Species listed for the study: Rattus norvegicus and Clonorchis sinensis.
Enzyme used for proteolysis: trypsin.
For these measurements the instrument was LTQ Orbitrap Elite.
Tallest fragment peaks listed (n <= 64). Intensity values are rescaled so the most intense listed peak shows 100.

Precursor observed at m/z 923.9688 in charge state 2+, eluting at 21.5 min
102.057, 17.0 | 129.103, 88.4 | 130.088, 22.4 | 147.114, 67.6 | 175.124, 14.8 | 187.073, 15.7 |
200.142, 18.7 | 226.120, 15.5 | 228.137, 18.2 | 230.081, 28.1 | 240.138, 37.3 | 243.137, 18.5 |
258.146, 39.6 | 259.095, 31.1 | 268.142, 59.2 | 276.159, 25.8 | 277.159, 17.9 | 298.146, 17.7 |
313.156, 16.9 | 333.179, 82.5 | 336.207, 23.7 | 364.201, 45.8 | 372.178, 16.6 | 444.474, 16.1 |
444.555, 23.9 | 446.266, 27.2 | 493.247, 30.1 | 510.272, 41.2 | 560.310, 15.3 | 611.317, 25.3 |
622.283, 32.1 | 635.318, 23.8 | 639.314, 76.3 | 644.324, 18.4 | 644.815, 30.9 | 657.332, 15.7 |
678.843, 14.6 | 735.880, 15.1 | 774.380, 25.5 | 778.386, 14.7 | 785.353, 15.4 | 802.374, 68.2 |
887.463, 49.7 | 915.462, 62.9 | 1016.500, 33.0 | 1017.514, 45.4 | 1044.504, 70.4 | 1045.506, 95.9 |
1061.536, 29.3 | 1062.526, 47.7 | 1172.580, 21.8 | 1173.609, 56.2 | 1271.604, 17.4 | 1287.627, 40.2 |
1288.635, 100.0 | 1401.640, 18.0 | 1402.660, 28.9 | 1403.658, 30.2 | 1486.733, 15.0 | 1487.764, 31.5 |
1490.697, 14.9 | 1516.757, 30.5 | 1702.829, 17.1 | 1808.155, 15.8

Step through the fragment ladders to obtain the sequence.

Charge 2+ and m/z 923.9688 put the neutral mass of the precursor at 1845.923 Da.

In the y series, reading runs from the C-terminus and begins at water plus a proton (19.018):
y1 147.114: +128.096 = K
y2 276.159: +129.045 = E
y3 333.179: +57.020 = G
y4 446.266: +113.087 = L/I
y5 560.310: +114.044 = N
Between the last y ion and the whole peptide (MH+): 1286.62 = an unassigned stretch

b series, N-terminal residue first, counted from a proton (1.007):
b ion 268.142: +267.135 = an unassigned stretch
b ion 510.272: +242.130 = a gap that fits E + L/I, or K + N (order open)
b ion 639.314: +129.042 = E
b ion 802.374: +163.060 = Y
b ion 915.462: +113.088 = L/I
b ion 1044.504: +129.042 = E
b ion 1172.580: +128.076 = K
b ion 1287.627: +115.047 = D

Together the steps give <gap 267.135><gap 242.130>EYLEKDNLGEK, with each open stretch written as its mass. L = Leu or Ile.

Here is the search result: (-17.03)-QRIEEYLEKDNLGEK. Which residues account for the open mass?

267.135 Da is (-17.03)-QR, whose residues add up to 267.133.
242.130 Da is IE, whose residues add up to 242.127.
The whole peptide comes to 1845.911 Da, against 1845.923 measured.

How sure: secure
Explained peaks:
y1	147.114
y2	276.159
y3	333.179
y4	446.266
y5	560.310
b2	268.142
b4	510.272
b5	639.314
b6	802.374
b7	915.462
b8	1044.504
b9	1172.580
b10	1287.627
b10(2+)	644.324
y1-H2O	129.103
y1-NH3	130.088
y2-H2O	258.146
y6-H2O	657.332
b3-NH3	364.201
b4-NH3	493.247
b5-NH3	622.283
b6-NH3	785.353
b10-H2O(2+)	635.318
a5	611.317
a6	774.380
a7	887.463
GE internal	187.073
NL-CO internal	200.142
NL internal	228.137
IE internal	243.137
EE internal	259.095
IEE internal	372.178
imm(E)	102.057